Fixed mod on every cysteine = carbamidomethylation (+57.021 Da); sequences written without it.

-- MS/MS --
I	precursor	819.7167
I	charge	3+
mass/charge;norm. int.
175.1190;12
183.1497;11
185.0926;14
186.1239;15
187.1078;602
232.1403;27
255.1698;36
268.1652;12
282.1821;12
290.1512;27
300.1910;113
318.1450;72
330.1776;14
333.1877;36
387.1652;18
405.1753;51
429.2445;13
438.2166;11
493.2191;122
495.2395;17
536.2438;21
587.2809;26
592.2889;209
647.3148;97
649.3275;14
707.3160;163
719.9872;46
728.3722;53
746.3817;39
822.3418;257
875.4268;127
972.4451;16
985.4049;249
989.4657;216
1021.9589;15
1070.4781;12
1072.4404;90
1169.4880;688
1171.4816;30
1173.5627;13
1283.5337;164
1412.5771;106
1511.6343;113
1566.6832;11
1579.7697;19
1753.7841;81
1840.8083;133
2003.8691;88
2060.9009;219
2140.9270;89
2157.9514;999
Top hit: SVLPGYSGGKVENPSYDDVCTGR, almost certain, 99%
Modifications: only the fixed ones | Calculated monoisotopic mass: 2456.1278 Da | Precursor mass error: +0.2 ppm | Matched intensity: 85% | Bonds covered: 19 of 22 | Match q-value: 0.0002 | Protein match: Peptide methionine sulfoxide reductase MsrA (msrA, A0A060HLH1) | Residues: 28-50 | Protein's organism: Nitrososphaera viennensis | Measured neutral mass: 2456.128 Da
Peak identities:
- 175.1190: y1
- 185.0926: int. PS
- 186.1239: int. GK
- 187.1078: b2
- 232.1403: y2
- 268.1652: int. LPG
- 282.1821: b3-H2O
- 300.1910: b3
- 318.1450: int. PGY
- 330.1776: int. SGGK
- 333.1877: y3
- 405.1753: int. PGYS
- 493.2191: y4
- 592.2889: y5
- 707.3160: y6
- 719.9872: y20^3+
- 822.3418: y7
- 985.4049: y8
- 1070.4781: y20-H2O^2+
- 1072.4404: y9
- 1169.4880: y10
- 1283.5337: y11
- 1412.5771: y12
- 1511.6343: y13
- 1753.7841: y16
- 1840.8083: y17
- 2003.8691: y18
- 2060.9009: y19
- 2140.9270: y20-NH3
- 2157.9514: y20

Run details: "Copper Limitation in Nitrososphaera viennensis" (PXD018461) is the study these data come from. Sample source (organism): Nitrososphaera viennensis EN76. Conditions of this sample: strain: EN76; material: cells; treatment: copper limitation (TETA chelator); time: 13 days; extract: TRIzol protein extract. Protease for the digest: trypsin. Instrument = Q Exactive Plus. Fragments with a clear isotope pattern were recalculated as singly charged ions.